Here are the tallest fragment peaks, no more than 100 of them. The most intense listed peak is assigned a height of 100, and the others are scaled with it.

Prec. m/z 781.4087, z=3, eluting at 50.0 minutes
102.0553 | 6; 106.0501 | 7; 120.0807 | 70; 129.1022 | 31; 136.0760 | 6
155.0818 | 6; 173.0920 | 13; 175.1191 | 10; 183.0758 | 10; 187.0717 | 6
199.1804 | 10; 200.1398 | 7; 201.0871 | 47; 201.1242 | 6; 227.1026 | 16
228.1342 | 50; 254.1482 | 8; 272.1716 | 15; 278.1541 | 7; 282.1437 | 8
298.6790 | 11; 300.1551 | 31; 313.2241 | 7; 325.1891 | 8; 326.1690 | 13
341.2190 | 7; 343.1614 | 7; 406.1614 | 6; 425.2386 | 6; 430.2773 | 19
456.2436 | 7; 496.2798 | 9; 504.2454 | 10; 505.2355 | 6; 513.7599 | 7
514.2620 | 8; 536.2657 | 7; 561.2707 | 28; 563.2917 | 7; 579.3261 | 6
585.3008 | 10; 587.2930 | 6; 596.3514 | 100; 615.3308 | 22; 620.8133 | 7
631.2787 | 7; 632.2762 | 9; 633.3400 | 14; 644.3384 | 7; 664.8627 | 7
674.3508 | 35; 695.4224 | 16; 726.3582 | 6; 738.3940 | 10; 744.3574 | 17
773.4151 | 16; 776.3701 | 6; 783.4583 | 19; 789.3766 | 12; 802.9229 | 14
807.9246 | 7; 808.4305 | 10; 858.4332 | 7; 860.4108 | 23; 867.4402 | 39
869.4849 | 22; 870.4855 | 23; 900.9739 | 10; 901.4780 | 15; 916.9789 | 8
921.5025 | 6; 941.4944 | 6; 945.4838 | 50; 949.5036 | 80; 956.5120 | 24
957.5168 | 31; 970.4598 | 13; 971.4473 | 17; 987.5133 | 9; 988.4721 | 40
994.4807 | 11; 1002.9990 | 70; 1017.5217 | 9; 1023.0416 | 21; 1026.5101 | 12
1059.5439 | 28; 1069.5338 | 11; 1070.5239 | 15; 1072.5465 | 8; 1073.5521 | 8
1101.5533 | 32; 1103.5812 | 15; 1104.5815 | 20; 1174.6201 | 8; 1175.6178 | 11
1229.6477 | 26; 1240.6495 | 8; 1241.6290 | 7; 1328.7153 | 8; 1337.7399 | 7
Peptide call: EAIGEMLPEVVAFSSSVPLNPR
Conf.: 0.99
Competing matches: none
Modified residues: none; Formula: C104H168N26O33S; Intensity explained: 34%; Backbone bonds with an ion: 14 of 21; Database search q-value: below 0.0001; Species: Akkermansia muciniphila; Measured neutral mass: 2341.204 Da; Order taken from the database: I3-M6, P8-E9, P18-N20
Fragment assignments: a1 102.0553; F immonium 120.0807; a2 173.0920; y1 175.1191; b2-H2O 183.0758; b2 201.0871; y2 272.1716; internal-IGE-H2O 282.1437; y5(2+) 298.6790; internal-IGE 300.1551; internal-PLN 325.1891; internal-PEV 326.1690; internal-PEVV 425.2386; internal-PEVVA 496.2798; y5-NH3 579.3261; y5 596.3514; b6 631.2787; y6 695.4224; b7-H2O 726.3582; y21(3+) 738.3940; b7 744.3574; y8 869.4849; y8+i 870.4855; y9 956.5120; b9 970.4598; b10 1069.5338; y10 1103.5812; y10+i 1104.5815; y11 1174.6201; y11+i 1175.6178

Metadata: Origin (species): Akkermansia muciniphila ATCC BAA-835. Protease for the digest: trypsin. Instrument = Orbitrap Exploris 480; fragmentation = HCD.